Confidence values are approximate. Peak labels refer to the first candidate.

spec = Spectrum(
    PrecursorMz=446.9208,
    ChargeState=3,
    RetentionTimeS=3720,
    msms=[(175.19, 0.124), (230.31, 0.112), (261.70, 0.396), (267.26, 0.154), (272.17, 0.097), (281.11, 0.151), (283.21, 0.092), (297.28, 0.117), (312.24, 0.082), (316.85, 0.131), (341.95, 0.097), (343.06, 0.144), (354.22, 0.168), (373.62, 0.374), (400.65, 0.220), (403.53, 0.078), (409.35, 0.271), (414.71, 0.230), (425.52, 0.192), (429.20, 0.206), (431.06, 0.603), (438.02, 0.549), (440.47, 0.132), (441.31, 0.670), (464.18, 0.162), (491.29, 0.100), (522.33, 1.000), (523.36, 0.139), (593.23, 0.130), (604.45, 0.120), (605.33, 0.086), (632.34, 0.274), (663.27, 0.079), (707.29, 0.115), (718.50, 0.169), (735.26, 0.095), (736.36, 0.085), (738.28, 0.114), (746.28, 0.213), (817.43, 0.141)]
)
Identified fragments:
175.19 → y1 +R
312.24 → y2 +H
522.33 → y4 +PL
261.70 → y4²⁺
593.23 → y5 +A
297.28 → y5²⁺
707.29 → y6 +N
354.22 → y6²⁺
438.02 → y8²⁺ +PA
464.18 → b2 +[TMT6plex]-FS
632.34 → b4 +PA
746.28 → b5 +N
373.62 → b5²⁺
817.43 → b6 +A
409.35 → b6²⁺
441.31 → parent-H2O³⁺
523.36 → y4 iso1
Top hit: [TMT6plex]-FSPANAPLHR (99%)
Formula: C58[13C]4H96N17[15N]O15; Calculated mass: 1337.7407 Da; Mass error: -0.1 ppm; Cleavages seen: 6 of 9; Organism: Paratrimastix pyriformis; Observed mass: 1337.741 Da

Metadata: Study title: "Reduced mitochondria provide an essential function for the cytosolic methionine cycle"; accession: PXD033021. Sample organism: Paratrimastix pyriformis. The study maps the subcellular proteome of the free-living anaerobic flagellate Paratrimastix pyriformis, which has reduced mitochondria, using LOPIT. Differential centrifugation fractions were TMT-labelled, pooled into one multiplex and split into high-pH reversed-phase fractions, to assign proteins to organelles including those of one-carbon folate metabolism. Sample conditions: material: cells; tmt channels: differential centrifugation subcellular fractions (LOPIT). The protease here was trypsin. Fragment spectra were generated by CID and measured on Orbitrap Fusion. MS2 resolution: low (0.5 m/z tolerance).